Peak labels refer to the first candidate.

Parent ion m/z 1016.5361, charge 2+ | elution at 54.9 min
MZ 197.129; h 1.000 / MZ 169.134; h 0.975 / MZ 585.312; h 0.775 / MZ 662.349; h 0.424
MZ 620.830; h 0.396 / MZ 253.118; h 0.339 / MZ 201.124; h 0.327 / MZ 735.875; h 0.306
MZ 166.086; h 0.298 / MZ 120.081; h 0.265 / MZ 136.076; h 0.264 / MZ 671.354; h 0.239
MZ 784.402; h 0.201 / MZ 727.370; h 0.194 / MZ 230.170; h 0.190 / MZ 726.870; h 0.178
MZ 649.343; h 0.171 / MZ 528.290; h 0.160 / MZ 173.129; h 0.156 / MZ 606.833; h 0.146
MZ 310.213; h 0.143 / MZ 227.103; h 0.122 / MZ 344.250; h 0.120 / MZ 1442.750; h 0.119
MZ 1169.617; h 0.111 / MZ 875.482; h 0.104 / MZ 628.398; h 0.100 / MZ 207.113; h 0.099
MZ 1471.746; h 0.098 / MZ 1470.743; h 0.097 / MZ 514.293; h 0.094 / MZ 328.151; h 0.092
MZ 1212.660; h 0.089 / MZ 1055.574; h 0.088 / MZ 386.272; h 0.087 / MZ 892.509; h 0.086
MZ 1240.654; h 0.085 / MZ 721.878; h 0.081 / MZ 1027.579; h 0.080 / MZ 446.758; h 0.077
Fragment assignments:
y1: 166.086
y2: 253.118
b1: 386.272
b3: 628.398
b5: 892.509
b6: 1055.574
b7: 1169.617
b7 2+: 585.312
b8: 1240.654
b8 2+: 620.830
b9 2+: 671.354
b10: 1470.743
b10 2+: 735.875
b11 2+: 784.402
b5-NH3: 875.482
b9-H2O 2+: 662.349
b10-H2O 2+: 726.870
a6: 1027.579
a8: 1212.660
a10: 1442.750
internal-PV-CO: 169.134
internal-IS-CO: 173.129
internal-PV: 197.129
internal-IS: 201.124
internal-EP: 227.103
internal-PVI: 310.213
internal-TEP: 328.151
imm(F): 120.081
imm(Y): 136.076
intact tag: 230.170
b10-H2O 2+ iso1: 727.370
b10 iso1: 1471.746
Candidate: (tmt)-RLETYYNATEPVISF, probability 0.99
Molecular formula: C91[13C]4H143N20[15N]O28 | Theoretical neutral mass: 2031.0516 Da | Error: +3.0 ppm | Backbone bonds with an ion: 11 of 14 | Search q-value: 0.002 | Taxon: Mus musculus | Neutral mass: 2031.058 Da | Residues the ladder does not order: L2-E3, T4-Y5, V12-I13

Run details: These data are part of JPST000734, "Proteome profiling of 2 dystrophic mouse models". The sample is from Mus musculus. Experimental condition: strain: C57BL/6 background; material: tibialis anterior muscle; health: mixed: healthy and Duchenne muscular dystrophy models; time: 16 weeks of age; multiplexed genotypes: wild type, mdx, mdx52 (3 mice each); fraction: IEF fraction 46. Protease used: trypsin. The fragmentation method was HCD, and the measurements were made on Q Exactive.